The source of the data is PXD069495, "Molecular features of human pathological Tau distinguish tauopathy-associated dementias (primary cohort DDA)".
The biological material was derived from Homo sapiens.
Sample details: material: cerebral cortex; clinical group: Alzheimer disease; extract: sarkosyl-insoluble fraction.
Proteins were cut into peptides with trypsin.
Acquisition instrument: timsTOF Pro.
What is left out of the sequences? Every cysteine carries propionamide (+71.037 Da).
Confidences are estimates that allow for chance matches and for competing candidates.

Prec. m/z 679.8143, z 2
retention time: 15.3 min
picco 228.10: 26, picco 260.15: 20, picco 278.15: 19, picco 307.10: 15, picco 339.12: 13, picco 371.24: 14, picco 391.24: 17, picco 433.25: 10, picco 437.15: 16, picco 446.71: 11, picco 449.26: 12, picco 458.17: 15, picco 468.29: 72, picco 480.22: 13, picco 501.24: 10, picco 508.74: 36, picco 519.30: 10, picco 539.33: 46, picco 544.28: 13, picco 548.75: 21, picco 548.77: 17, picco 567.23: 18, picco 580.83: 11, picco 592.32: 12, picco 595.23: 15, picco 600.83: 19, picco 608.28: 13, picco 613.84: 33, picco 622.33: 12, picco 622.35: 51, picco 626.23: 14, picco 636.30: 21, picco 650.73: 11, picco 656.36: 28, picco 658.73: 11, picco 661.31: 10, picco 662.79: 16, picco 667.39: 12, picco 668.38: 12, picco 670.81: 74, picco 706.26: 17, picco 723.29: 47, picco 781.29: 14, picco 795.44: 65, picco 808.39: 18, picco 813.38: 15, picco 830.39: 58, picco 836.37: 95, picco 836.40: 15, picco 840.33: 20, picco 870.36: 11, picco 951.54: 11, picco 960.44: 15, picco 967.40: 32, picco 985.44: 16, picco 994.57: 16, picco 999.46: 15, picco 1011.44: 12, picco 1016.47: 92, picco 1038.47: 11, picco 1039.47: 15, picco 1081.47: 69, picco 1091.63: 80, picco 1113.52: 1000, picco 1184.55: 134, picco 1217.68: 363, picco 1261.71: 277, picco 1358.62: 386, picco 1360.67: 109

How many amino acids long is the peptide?
12 residues in total.

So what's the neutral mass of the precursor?
1357.614 Da, found by subtracting 1.00728 from the m/z and multiplying the difference by 2.

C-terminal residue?
Lysine, symbol K.

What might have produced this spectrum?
{"SSAPGECHQIMK": "99%"}

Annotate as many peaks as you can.
228.10 = b3-H2O, 260.15 = y2-H2O, 278.15 = y2, 391.24 = y3, 458.17 = internal PGEC, 480.22 = y7++, 508.74 = y8++, 519.30 = y4, 548.75 = y9-NH3++, 595.23 = internal PGECH, 636.30 = y11++, 656.36 = y5, 670.81 = parent-H2O++, 723.29 = internal PGECHQ, 813.38 = y6-NH3, 830.39 = y6, 840.33 = b8, 999.46 = y8-NH3, 1016.47 = y8, 1081.47 = b10, 1113.52 = y9, 1184.55 = y10, 1358.62 = parent